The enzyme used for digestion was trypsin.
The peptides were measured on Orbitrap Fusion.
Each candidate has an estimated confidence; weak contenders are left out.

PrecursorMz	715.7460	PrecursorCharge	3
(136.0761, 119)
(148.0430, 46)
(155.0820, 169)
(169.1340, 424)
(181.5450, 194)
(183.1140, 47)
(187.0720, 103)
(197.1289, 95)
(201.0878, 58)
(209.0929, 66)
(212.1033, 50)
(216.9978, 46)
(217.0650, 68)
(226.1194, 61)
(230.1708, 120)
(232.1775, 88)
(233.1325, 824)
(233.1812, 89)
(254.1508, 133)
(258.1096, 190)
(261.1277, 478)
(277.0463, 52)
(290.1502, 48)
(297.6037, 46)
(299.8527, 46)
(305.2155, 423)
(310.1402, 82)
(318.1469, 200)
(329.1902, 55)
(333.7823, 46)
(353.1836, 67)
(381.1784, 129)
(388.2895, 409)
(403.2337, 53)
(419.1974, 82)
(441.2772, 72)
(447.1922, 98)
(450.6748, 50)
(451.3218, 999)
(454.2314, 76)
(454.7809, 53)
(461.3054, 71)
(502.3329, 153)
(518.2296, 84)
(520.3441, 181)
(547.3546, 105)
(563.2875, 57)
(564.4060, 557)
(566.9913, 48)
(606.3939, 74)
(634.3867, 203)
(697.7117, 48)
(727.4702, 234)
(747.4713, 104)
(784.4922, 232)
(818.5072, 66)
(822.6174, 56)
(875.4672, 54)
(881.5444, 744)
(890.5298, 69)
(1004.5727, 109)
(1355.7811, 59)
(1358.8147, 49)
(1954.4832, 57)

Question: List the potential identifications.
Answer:
1) M[Oxidation]LGEALSK[TMTpro]NPGYIK[TMTpro] (confidence 99%)

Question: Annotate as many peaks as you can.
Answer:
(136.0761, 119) [immonium Y]
(148.0430, 46) [none]
(155.0820, 169) [internal PG]
(169.1340, 424) [none]
(181.5450, 194) [none]
(183.1140, 47) [none]
(187.0720, 103) [internal GE]
(197.1289, 95) [b2-CH4SO]
(201.0878, 58) [internal EA]
(209.0929, 66) [none]
(212.1033, 50) [internal NP]
(216.9978, 46) [none]
(217.0650, 68) [none]
(226.1194, 61) [none]
(230.1708, 120) [none]
(232.1775, 88) [none]
(233.1325, 824) [a2]
(233.1812, 89) [none]
(254.1508, 133) [b3-CH4SO]
(258.1096, 190) [internal GEA]
(261.1277, 478) [b2]
(277.0463, 52) [none]
(290.1502, 48) [none]
(297.6037, 46) [none]
(299.8527, 46) [none]
(305.2155, 423) [tag ion]
(310.1402, 82) [none]
(318.1469, 200) [b3]
(329.1902, 55) [none]
(333.7823, 46) [none]
(353.1836, 67) [none]
(381.1784, 129) [none]
(388.2895, 409) [none]
(403.2337, 53) [none]
(419.1974, 82) [a4]
(441.2772, 72) [y5++]
(447.1922, 98) [b4]
(450.6748, 50) [none]
(451.3218, 999) [y1]
(454.2314, 76) [b5-CH4SO]
(454.7809, 53) [none]
(461.3054, 71) [none]
(502.3329, 153) [internal SK[TMTpro]-H2O]
(518.2296, 84) [b5]
(520.3441, 181) [internal SK[TMTpro]]
(547.3546, 105) [internal K[TMTpro]N]
(563.2875, 57) [none]
(564.4060, 557) [y2]
(566.9913, 48) [none]
(606.3939, 74) [none]
(634.3867, 203) [internal SK[TMTpro]N]
(697.7117, 48) [none]
(727.4702, 234) [y3]
(747.4713, 104) [internal LSK[TMTpro]N]
(784.4922, 232) [y4]
(818.5072, 66) [none]
(822.6174, 56) [none]
(875.4672, 54) [none]
(881.5444, 744) [y5]
(890.5298, 69) [none]
(1004.5727, 109) [none]
(1355.7811, 59) [none]
(1358.8147, 49) [none]
(1954.4832, 57) [none]

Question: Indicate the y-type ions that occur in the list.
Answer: y1, y2, y3, y4 and y5.